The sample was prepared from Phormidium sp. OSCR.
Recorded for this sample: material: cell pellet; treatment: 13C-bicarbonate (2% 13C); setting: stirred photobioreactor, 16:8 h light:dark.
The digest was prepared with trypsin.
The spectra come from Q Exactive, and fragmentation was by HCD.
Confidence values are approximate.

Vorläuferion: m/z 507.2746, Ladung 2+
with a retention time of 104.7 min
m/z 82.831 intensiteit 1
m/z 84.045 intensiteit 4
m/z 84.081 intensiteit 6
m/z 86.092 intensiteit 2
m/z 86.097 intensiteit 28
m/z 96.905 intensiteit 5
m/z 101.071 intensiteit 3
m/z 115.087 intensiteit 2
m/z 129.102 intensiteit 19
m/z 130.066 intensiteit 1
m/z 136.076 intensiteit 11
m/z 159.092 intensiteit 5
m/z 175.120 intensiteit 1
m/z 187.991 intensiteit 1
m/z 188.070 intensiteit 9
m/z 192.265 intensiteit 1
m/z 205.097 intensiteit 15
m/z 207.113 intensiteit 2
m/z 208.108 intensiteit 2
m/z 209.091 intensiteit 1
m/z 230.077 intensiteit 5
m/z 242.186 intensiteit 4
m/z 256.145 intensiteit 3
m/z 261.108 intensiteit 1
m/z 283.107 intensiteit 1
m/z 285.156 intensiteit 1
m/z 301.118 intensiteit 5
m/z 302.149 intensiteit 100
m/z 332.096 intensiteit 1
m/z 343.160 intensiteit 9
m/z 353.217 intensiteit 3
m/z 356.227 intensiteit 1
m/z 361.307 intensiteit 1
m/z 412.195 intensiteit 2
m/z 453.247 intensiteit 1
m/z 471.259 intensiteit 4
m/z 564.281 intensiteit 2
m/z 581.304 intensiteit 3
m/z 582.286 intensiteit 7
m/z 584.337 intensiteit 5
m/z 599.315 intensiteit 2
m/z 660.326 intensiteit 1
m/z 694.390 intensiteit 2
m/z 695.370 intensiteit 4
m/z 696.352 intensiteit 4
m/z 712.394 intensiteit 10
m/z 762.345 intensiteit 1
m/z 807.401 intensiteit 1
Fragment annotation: 84.045: imm. Q-NH3; 84.081: imm. K-NH3; 86.097: imm. L/I; 101.071: imm. Q; 159.092: imm. W; 205.097: y1; 230.077: ND internal; 242.186: b2; 302.149: y2; 343.160: NDI internal; 356.227: b3; 412.195: y3-H2O; 453.247: b4-H2O; 471.259: b4; 584.337: b5; 694.390: b6-H2O; 695.370: b6-NH3; 712.394: b6
Candidate: LKNDIQPW (fair, 80%) / IKNDIQPW (speculative, 15%)
Precursor neutral mass: 1012.535 Da